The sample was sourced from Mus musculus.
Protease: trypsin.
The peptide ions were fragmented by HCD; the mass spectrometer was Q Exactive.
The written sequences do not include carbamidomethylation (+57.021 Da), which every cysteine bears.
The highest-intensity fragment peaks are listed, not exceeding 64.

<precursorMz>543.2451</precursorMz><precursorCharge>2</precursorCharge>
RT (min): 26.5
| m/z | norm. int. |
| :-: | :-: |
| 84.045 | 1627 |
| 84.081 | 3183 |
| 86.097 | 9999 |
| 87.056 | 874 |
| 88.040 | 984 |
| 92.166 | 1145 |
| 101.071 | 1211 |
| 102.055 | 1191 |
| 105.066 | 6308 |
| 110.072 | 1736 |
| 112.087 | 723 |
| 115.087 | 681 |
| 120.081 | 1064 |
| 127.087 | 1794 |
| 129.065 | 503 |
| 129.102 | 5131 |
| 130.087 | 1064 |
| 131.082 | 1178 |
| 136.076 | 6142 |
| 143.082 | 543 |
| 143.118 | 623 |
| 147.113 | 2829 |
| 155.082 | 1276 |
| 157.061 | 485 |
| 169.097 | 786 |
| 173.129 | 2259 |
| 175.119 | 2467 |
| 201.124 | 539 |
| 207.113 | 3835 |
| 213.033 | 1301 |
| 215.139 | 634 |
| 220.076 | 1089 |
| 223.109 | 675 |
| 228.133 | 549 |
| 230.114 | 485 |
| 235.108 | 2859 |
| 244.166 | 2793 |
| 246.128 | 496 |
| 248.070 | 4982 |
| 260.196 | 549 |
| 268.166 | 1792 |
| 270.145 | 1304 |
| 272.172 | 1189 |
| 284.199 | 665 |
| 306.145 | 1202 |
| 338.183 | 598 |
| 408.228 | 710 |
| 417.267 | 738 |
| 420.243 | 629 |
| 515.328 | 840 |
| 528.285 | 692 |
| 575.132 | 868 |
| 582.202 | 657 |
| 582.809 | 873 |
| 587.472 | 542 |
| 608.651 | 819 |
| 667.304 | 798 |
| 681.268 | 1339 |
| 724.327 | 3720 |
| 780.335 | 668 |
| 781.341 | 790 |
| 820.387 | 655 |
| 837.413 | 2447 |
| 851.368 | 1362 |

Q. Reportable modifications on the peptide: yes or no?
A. No, there is none to report.

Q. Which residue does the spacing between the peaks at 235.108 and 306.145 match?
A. The difference is 71.037, which corresponds to alanine (A), residue mass 71.037.

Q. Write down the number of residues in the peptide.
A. 9 residues.

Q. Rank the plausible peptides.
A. AYAVVCDCK - almost certain, 99%

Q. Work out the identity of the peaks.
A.
84.081 → K-NH3 immonium
88.040 → D immonium
129.102 → y(1)-H2O
130.087 → y(1)-NH3
136.076 → Y immonium
147.113 → y(1)
207.113 → a(2)
235.108 → b(2)
306.145 → b(3)
582.202 → y(4)
681.268 → y(5)
780.335 → y(6)
851.368 → y(7)

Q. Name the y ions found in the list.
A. y1, y4, y5, y6 and y7.

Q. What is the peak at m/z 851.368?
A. Assignment for m/z 851.368: y(7), i.e. the last 7 residues (AVVCDCK), charge 1+.

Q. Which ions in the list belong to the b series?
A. b2 and b3.

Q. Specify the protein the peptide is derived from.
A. Serine/threonine-protein kinase MRCK beta (Cdc42bpb, Q7TT50), residues 1118 to 1126.